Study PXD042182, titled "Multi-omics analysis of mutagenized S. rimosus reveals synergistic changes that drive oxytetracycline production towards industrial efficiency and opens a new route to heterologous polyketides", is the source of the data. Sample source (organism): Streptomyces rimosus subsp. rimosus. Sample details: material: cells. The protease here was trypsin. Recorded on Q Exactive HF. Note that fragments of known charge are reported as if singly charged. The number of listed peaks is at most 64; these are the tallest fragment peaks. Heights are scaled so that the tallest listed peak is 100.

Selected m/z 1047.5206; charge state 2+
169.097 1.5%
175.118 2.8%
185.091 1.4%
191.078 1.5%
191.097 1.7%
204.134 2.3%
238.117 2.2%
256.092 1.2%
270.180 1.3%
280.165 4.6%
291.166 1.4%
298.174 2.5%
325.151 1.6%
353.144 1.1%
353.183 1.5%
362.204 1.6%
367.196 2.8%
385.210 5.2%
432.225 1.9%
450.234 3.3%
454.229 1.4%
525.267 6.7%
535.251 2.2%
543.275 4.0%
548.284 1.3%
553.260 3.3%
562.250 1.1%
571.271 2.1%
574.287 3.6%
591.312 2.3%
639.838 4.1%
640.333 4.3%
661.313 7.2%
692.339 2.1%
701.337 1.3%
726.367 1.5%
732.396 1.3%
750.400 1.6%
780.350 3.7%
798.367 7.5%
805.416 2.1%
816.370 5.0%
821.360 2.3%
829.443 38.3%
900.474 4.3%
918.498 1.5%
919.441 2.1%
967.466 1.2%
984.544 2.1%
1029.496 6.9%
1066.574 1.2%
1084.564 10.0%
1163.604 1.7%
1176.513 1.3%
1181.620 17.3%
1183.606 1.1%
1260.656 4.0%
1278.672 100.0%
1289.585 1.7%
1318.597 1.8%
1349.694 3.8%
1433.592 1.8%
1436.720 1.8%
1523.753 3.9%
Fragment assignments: {"204.134": "y2", "291.166": "y3", "732.396": "y8", "829.443": "y9", "900.474": "y10", "1084.564": "y12", "1181.620": "y13", "591.312": "y13++", "1278.672": "y14", "639.838": "y14++", "1349.694": "y15", "1436.720": "y16", "1523.753": "y17", "571.271": "b6", "816.370": "b9", "1163.604": "y13-H2O", "1260.656": "y14-H2O", "256.092": "b3-H2O", "353.144": "b4-H2O", "553.260": "b6-H2O", "798.367": "b9-H2O", "543.275": "a6", "169.097": "int. AP", "185.091": "int. PS", "280.165": "int. PSI-H2O", "298.174": "int. PSI", "353.183": "int. SAPP", "385.210": "int. PSIS", "450.234": "int. PPPSA"}
Interpretation: N[+0.9840]SAPSISSAPPPSAPPASSVSGK
Confidence: 95%
Formula: C89H144N24O34 | Theoretical neutral mass: 2093.0277 Da | Neutral mass: 2093.027 Da | Residues the ladder does not order: N1-I6, P12-S13, P16-V20, G22-K23